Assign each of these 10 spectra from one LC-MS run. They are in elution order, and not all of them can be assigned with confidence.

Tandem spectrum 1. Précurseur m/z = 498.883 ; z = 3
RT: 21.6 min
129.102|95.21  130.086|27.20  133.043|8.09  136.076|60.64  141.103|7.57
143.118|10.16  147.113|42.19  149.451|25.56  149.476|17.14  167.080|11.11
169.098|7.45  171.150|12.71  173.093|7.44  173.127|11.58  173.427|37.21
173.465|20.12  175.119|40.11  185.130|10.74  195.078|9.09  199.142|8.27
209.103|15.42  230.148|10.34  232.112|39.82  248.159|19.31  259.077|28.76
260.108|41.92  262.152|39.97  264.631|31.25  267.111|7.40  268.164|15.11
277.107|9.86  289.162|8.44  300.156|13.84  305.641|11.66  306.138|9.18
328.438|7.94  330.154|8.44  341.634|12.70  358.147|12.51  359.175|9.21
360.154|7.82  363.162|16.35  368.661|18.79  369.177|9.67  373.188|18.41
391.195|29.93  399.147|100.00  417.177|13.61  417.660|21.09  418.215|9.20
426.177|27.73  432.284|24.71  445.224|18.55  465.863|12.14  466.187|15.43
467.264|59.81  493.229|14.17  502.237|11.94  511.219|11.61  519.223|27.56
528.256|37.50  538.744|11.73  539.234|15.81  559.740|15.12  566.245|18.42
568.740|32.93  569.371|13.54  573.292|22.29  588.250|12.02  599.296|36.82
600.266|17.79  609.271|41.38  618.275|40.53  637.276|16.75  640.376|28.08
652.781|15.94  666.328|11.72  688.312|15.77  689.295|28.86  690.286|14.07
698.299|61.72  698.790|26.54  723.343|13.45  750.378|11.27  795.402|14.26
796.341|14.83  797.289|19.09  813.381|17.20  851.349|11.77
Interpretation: VC(cam)VVADDVAHESR + a calcium ion in place of two protons (+37.947 Da) (site open) (prob. 90%)
From protein: 2-hydroxyglutaryl-CoA dehydratase D-component (hgdB, D5RC19)
Fragment ions: 175.119 y1, 262.152 y2, 391.195 y3, 528.256 y4, 264.631 y4²⁺, 599.296 y5, 300.156 y5²⁺, 851.349 y7, 426.177 y7²⁺, 568.740 y10²⁺, 618.275 y11²⁺, 698.299 y12²⁺, 465.863 y12³⁺, 260.108 b2, 359.175 b3, 797.289 b7, 373.188 y3-H2O, 511.219 y4-NH3, 417.660 y7-NH3²⁺, 559.740 y10-H2O²⁺, 609.271 y11-H2O²⁺, 689.295 y12-H2O²⁺, 232.112 a2, 133.043 immonium C(cam)

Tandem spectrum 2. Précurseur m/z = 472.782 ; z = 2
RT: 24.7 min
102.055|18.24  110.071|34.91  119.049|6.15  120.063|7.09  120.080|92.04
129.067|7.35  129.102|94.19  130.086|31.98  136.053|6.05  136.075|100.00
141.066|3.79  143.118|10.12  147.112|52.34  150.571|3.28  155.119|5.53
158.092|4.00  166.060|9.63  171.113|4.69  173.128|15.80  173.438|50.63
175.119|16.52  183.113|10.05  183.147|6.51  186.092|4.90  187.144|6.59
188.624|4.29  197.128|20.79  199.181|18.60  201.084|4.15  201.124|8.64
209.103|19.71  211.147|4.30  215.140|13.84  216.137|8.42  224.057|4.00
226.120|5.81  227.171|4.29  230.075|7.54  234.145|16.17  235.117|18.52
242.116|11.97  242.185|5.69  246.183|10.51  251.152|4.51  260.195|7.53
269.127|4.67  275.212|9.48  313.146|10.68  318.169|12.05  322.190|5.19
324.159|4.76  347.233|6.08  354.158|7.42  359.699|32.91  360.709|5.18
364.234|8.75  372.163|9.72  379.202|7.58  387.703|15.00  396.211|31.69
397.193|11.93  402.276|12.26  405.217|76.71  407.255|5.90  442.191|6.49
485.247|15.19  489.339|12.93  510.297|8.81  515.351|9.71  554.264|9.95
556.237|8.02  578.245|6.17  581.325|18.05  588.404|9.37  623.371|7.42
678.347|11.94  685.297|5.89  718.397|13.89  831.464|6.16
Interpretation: ILHAYLSK (prob. 99%)
Modifications: none | Calculated monoisotopic mass: 943.5491 Da | From protein: ABC transporter, solute-binding protein (HMPREF0397_0121, D5RA86) | Specificity: one end was not made by the enzyme
Fragment ions: 147.112 y1, 234.145 y2, 347.233 y3, 510.297 y4, 581.325 y5, 718.397 y6, 359.699 y6²⁺, 831.464 y7, 227.171 b2, 364.234 b3, 129.102 y1-H2O, 130.086 y1-NH3, 216.137 y2-H2O, 199.181 a2, 485.247 internal LHAY, 110.071 immonium H, 136.075 immonium Y

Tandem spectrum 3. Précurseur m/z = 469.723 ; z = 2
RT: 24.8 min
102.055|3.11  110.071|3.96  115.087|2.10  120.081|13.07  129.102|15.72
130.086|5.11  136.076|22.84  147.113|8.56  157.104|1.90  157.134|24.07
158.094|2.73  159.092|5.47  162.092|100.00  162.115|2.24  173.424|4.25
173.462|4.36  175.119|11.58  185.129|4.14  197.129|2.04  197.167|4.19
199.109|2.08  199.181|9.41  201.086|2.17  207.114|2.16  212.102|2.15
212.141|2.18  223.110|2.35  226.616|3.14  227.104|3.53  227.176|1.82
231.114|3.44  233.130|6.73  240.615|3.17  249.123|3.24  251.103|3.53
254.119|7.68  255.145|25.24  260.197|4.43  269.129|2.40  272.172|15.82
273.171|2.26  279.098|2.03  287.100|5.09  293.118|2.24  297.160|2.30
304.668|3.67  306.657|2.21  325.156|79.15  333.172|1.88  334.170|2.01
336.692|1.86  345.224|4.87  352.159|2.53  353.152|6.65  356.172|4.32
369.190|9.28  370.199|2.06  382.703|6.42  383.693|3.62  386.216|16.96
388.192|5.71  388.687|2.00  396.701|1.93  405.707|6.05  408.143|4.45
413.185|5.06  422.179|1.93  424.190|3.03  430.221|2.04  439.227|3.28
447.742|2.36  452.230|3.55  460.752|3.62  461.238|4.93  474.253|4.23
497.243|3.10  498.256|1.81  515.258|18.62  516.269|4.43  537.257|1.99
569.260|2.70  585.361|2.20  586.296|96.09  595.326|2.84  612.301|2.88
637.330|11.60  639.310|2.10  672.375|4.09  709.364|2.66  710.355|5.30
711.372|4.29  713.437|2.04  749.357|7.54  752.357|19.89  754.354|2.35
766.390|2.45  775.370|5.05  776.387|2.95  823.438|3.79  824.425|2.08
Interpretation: (+26)-YYAENPR (prob. 85%)
Modifications: an acetaldehyde adduct on the N-terminus | Calculated monoisotopic mass: 937.4294 Da | From protein: 2-hydroxyglutaryl-CoA dehydratase D-component (hgdB, D5RC19)
Fragment ions: 175.119 y1, 272.172 y2, 386.216 y3, 515.258 y4, 586.296 y5, 749.357 y6, 353.152 b2, 424.190 b3, 158.094 y1-NH3, 255.145 y2-NH3, 369.190 y3-NH3, 497.243 y4-H2O, 162.092 a1, 325.156 a2, 201.086 internal AE, 212.102 internal NP, 102.055 immonium E, 136.076 immonium Y

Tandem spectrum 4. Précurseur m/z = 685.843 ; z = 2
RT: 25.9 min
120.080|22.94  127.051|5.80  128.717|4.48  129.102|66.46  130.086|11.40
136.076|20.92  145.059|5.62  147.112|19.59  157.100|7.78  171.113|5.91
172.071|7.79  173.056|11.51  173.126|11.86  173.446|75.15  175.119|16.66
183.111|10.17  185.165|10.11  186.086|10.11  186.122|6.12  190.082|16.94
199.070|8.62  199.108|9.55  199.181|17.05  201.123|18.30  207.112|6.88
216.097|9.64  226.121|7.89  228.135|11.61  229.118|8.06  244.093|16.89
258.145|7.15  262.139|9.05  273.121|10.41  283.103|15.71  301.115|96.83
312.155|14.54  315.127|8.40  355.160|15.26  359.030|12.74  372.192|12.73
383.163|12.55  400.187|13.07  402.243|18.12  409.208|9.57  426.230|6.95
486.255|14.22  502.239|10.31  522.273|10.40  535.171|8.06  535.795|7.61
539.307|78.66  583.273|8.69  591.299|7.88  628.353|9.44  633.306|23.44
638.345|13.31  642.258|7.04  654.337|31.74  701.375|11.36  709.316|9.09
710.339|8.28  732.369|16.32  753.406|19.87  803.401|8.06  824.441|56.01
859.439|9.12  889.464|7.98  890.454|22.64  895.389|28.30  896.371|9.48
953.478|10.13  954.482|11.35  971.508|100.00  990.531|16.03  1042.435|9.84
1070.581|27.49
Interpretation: N(deam)GQVFAVDHGGLR (prob. 95%)
Modifications: deamidation on N1 | Calculated monoisotopic mass: 1369.6739 Da | From protein: Periplasmic binding protein (HMPREF0397_1258, D5RDH3)
Fragment ions: 175.119 y1, 402.243 y4, 539.307 y5, 654.337 y6, 753.406 y7, 824.441 y8, 971.508 y9, 486.255 y9²⁺, 1070.581 y10, 535.795 y10²⁺, 173.056 b2, 301.115 b3, 400.187 b4, 522.273 y5-NH3, 954.482 y9-NH3, 591.299 y11-NH3²⁺, 283.103 b3-H2O, 383.163 b4-NH3, 145.059 a2, 273.121 a3, 372.192 a4, 171.113 internal AV, 186.086 internal GQ, 228.135 internal QV, 120.080 immonium F

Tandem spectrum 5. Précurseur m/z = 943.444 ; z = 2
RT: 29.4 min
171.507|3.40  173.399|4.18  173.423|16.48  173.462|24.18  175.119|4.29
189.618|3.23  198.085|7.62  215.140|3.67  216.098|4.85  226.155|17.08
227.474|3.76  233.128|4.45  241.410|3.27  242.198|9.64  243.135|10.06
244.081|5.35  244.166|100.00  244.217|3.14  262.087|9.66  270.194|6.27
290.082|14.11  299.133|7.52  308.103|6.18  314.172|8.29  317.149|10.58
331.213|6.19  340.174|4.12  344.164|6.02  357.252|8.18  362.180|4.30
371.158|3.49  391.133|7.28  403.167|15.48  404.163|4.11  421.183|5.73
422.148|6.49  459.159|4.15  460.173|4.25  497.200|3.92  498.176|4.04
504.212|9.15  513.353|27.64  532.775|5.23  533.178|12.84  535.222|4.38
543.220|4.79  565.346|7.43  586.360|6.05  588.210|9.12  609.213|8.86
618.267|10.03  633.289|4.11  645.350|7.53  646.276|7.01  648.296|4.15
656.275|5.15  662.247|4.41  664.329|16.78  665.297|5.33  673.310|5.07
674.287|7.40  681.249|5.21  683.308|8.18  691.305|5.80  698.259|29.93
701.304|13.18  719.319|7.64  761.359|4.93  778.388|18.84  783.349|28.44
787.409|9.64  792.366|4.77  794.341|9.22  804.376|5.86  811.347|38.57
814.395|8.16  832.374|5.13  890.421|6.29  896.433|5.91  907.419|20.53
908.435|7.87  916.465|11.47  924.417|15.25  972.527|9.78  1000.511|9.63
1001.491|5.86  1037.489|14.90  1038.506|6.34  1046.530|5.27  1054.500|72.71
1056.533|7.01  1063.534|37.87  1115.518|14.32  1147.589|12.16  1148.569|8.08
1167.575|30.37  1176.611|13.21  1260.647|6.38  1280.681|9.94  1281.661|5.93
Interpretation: GSATC(cam)ELIFENC(triox)RIPK (prob. 85%)
Modifications: carbamidomethylation on C5 and trioxidation on C12 | Calculated monoisotopic mass: 1884.8710 Da | From protein: Acyl-CoA dehydrogenase, C-terminal domain protein (bcd2, D5RDU9)
Fragment ions: 244.166 y2, 357.252 y3, 513.353 y4, 778.388 y6, 907.419 y7, 1054.500 y8, 1167.575 y9, 1280.681 y10, 216.098 b3, 317.149 b4, 832.374 b8, 226.155 y2-H2O, 761.359 y6-NH3, 890.421 y7-NH3, 1037.489 y8-NH3, 198.085 b3-H2O, 299.133 b4-H2O, 459.159 b5-H2O, 588.210 b6-H2O, 701.304 b7-H2O, 403.167 internal C(cam)EL, 422.148 internal NC(triox)R, 504.212 internal TC(cam)EL

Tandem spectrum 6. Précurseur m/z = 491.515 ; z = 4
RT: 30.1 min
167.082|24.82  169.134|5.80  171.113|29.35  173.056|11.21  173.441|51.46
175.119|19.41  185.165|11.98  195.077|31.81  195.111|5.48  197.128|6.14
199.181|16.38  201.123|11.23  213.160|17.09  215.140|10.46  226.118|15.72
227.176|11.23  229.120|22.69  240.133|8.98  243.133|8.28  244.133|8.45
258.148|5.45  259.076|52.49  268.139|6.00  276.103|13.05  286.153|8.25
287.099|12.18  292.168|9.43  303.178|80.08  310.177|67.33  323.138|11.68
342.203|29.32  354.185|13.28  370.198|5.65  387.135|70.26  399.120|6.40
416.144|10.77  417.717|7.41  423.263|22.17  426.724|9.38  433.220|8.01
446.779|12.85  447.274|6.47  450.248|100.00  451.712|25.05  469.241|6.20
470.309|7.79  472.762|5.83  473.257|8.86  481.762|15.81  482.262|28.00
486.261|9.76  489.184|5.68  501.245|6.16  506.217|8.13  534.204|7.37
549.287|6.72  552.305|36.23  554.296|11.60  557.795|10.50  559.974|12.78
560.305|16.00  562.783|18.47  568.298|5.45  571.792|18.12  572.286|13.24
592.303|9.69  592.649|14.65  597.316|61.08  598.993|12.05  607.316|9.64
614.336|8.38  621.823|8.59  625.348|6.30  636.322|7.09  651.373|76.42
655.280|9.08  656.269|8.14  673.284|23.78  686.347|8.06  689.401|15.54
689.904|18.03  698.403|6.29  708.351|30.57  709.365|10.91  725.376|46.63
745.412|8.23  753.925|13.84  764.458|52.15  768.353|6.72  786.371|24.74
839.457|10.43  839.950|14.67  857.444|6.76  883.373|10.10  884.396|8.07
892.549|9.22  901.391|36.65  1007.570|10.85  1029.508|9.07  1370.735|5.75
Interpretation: GLN(deam)GNEKELDKLVEIYK (prob. 70%); else GLNGN(deam)EKELDKLVEIYK (prob. 15%)
From protein: Biotin synthase (bioB, Q8REU0)
Fragment ions (top candidate): 310.177 y2, 423.263 y3, 552.305 y4, 651.373 y5, 764.458 y6, 892.549 y7, 446.779 y7²⁺, 1007.570 y8, 625.348 y10²⁺, 689.401 y11²⁺, 753.925 y12²⁺, 839.457 y14²⁺, 559.974 y14³⁺, 171.113 b2, 292.168 y2-H2O, 268.139 y4-NH3²⁺, 745.412 y12-NH3²⁺, 258.148 a3, 287.099 internal N(deam)GN, 342.203 internal LVE, 416.144 internal N(deam)GNE, 560.305 y14³⁺+i, 689.904 y11²⁺+i

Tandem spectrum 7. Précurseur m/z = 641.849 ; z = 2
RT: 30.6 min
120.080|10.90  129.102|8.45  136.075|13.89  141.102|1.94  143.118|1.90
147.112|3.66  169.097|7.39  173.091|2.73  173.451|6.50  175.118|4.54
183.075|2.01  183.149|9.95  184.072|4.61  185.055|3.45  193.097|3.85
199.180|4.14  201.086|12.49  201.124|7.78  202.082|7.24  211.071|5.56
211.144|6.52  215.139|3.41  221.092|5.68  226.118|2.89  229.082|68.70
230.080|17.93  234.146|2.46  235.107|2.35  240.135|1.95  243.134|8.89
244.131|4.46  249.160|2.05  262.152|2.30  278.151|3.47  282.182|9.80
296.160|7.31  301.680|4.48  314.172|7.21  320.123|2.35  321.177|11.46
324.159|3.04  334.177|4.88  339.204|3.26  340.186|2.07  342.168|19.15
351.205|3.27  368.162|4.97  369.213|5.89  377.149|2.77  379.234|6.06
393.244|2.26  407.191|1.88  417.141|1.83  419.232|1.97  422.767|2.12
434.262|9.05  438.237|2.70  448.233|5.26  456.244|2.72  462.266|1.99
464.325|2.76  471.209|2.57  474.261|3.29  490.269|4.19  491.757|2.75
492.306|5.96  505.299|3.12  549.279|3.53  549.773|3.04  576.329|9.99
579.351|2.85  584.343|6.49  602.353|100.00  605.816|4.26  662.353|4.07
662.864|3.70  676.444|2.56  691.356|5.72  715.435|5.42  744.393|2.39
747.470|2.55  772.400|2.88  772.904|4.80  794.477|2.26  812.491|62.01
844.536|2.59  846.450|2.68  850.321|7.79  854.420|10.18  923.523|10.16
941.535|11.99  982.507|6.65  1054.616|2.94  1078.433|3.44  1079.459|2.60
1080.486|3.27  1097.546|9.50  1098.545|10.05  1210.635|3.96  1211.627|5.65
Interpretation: (ac)-ADIEPIPALSSK (prob. 85%)
Modifications: acetylation on the N-terminus | Calculated monoisotopic mass: 1281.6816 Da | From protein: Histidine ammonia-lyase 1 (hutH1, Q8RFC2)
Fragment ions: 147.112 y1, 234.146 y2, 321.177 y3, 434.262 y4, 505.299 y5, 602.353 y6, 301.680 y6²⁺, 715.435 y7, 812.491 y8, 941.535 y9, 1054.616 y10, 229.082 b2, 342.168 b3, 471.209 b4, 129.102 y1-H2O, 584.343 y6-H2O, 794.477 y8-H2O, 923.523 y9-H2O, 462.266 y9-H2O²⁺, 211.071 b2-H2O, 324.159 b3-H2O, 201.086 a2, 314.172 a3, 141.102 internal PA-CO, 169.097 internal PA, 183.149 internal PI-CO, 201.124 internal LS, 211.144 internal PI, 215.139 internal IE-CO, 243.134 internal IE, 282.182 internal IPA, 340.186 internal IEP, 369.213 internal PALS, 379.234 internal PIPA, 456.244 internal PALSS, 579.351 internal PIPALS

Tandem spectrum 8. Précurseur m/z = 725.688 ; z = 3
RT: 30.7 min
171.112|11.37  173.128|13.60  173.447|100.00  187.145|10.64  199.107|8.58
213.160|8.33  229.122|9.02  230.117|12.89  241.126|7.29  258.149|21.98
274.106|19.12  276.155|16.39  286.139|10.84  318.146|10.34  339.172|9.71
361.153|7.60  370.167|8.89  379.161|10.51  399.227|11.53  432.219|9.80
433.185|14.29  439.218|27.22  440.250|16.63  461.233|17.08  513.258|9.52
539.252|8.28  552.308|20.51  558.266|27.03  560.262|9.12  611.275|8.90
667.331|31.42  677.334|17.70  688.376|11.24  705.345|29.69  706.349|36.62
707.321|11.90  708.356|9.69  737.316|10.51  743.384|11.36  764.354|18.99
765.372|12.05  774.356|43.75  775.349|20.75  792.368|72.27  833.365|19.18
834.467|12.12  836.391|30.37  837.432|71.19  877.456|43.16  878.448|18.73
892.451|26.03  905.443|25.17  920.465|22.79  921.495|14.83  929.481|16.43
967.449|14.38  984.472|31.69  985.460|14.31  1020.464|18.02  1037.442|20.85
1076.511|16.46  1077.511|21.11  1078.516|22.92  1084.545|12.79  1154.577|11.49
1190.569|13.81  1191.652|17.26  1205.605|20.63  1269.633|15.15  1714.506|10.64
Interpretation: TREGNFSIN(deam)GLM(ox)GIDLYEK selected as M+1 (prob. 90%)
Modifications: deamidation on N9 and oxidation on M12 | Calculated monoisotopic mass: 2173.0361 Da | From protein: 2-hydroxyacid dehydrogenase (FN0511, Q8RG11)
Fragment ions: 276.155 y2, 439.218 y3, 552.308 y4, 667.331 y5, 837.432 y7, 984.472 y8, 1154.577 y10, 558.266 b5, 705.345 b6, 792.368 b7, 905.443 b8, 1020.464 b9, 1077.511 b10, 539.252 b10²⁺, 1190.569 b11, 258.149 y2-H2O, 967.449 y8-NH3, 1205.605 y11-CH4SO, 241.126 b2-NH3, 370.167 b3-NH3, 774.356 b7-H2O, 775.349 b7-NH3, 677.334 a6, 877.456 a8, 286.139 internal IN(deam)G, 318.146 internal GLM(ox), 399.227 internal IN(deam)GL, 706.349 b6+i, 1078.516 b10+i

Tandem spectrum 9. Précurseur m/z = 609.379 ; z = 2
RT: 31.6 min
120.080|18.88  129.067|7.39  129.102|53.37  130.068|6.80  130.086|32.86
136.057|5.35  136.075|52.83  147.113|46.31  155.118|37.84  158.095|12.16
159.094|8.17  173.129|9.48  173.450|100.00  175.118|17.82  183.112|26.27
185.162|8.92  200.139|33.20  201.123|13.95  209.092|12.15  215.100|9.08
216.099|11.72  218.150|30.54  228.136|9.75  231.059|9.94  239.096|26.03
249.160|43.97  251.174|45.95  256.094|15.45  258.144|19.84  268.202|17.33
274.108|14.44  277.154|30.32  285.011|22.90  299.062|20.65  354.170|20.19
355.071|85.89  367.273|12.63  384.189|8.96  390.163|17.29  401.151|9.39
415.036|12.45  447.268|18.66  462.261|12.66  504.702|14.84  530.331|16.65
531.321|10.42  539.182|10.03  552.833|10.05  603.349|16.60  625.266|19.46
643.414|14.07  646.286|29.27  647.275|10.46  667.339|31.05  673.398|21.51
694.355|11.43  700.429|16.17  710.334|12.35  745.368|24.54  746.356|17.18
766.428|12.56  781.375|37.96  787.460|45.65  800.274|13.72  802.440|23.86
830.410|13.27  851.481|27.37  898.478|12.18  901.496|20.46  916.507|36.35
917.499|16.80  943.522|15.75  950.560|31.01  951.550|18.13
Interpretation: (+26)-IKVYILSVEK (prob. 85%)
Modifications: an acetaldehyde adduct on the N-terminus | Calculated monoisotopic mass: 1216.7431 Da | From protein: Transcription termination/antitermination protein NusA (nusA, D5RDJ3)
Fragment ions: 147.113 y1, 462.261 y4, 851.481 y7, 950.560 y8, 268.202 b2, 367.273 b3, 530.331 b4, 643.414 b5, 129.102 y1-H2O, 130.086 y1-NH3, 258.144 y2-H2O, 531.321 y9-NH3²⁺, 251.174 b2-NH3, 136.075 immonium Y

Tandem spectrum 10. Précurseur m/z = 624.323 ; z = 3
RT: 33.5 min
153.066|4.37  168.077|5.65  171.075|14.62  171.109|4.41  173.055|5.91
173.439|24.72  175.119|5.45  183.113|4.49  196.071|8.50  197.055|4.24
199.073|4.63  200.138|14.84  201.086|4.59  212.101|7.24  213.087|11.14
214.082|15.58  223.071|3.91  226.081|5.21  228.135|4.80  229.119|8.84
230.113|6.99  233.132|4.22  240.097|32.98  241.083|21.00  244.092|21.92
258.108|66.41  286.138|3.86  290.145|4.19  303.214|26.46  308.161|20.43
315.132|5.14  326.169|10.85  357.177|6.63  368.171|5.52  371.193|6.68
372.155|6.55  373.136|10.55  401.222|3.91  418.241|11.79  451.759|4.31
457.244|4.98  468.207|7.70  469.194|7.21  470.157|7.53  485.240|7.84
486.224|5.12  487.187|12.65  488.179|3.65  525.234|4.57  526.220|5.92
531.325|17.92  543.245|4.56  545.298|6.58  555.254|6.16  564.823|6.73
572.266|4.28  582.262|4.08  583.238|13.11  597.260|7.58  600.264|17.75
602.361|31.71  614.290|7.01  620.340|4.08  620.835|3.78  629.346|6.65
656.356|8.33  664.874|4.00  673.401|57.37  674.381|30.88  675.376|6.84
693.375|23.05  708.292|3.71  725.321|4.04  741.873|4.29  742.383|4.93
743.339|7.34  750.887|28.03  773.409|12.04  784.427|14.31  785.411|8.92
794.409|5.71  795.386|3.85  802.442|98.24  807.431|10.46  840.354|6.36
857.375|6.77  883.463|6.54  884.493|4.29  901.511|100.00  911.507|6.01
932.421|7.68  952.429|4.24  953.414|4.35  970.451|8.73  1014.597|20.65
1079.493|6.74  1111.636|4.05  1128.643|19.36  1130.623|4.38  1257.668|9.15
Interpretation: (carb)-TNINGAENIVEAAIDRK (prob. 75%)
Fragment ions: 303.214 y2, 418.241 y3, 531.325 y4, 602.361 y5, 673.401 y6, 802.442 y7, 901.511 y8, 1014.597 y9, 1128.643 y10, 564.823 y10²⁺, 1257.668 y11, 629.346 y11²⁺, 693.375 y13²⁺, 486.224 b4, 543.245 b5, 614.290 b6, 743.339 b7, 857.375 b8, 970.451 b9, 784.427 y7-H2O, 785.411 y7-NH3, 884.493 y8-NH3, 620.340 y11-H2O²⁺, 620.835 y11-NH3²⁺, 656.356 y12-NH3²⁺, 741.873 y14-NH3²⁺, 525.234 b5-H2O, 526.220 b5-NH3, 597.260 b6-NH3, 725.321 b7-H2O, 840.354 b8-NH3, 200.138 internal NI-CO, 201.086 internal AE, 226.081 internal EN-H2O, 228.135 internal NI, 229.119 internal VE, 240.097 internal GAE-H2O, 244.092 internal EN, 258.108 internal GAE, 315.132 internal AEN, 357.177 internal ENI, 371.193 internal VEAA

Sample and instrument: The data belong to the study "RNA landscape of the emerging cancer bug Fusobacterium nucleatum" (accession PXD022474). The specimen is from Fusobacterium nucleatum subsp. nucleatum ATCC 23726. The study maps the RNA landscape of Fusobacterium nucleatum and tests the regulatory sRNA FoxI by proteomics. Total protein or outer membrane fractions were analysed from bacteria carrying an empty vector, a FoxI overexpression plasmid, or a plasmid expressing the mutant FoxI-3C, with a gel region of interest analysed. Experimental condition: strain: ATCC 23726. Protease: trypsin. Acquisition details: instrument Orbitrap Fusion, fragmentation HCD.